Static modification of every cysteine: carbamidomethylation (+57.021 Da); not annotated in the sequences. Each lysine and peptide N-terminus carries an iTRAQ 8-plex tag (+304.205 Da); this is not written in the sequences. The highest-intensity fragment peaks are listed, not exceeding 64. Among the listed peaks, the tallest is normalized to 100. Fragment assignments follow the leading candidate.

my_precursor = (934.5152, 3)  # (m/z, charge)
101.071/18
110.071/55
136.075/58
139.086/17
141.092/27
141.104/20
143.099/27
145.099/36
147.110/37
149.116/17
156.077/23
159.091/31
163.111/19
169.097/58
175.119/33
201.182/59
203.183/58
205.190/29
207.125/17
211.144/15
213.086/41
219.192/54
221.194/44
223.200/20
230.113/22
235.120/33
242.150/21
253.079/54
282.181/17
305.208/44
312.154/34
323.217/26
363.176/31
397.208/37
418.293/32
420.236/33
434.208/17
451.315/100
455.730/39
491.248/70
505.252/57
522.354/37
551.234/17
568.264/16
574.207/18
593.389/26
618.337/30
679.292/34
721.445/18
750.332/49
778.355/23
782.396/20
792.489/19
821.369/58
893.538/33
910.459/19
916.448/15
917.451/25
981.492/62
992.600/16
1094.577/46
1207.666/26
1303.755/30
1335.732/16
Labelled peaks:
451.315,y1 +K
522.354,y2 +A
593.389,y3 +A
721.445,y4 +Q
792.489,y5 +A
893.538,y6 +T
992.600,y7 +V
1303.755,y10 +PDV
420.236,b1 +N(+0.98)
782.396,b4 +NTF
910.459,b5 +Q
981.492,b6 +A
1094.577,b7 +L
1207.666,b8 +I
1335.732,b9 +Q
312.154,int(PDV)
101.071,Imm-Q
136.075,Imm-Y
Sequence: N(+0.98)NTFQALIQYPDVVTAQAAK, probability 90%; else NN(+0.98)TFQALIQYPDVVTAQAAK, probability 10%
Molecular formula: C112[13C]14H201N31[15N]2O38; Calculated mass: 2800.5221 Da; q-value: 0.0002; Precursor neutral mass: 2800.524 Da

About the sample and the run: Species: Penaeus vannamei. The sample: material: hepatopancreas; treatment: white spot syndrome virus infection; time: 12 h post infection. The protein sample was treated with trypsin for digestion. Instrument of acquisition: Q Exactive HF.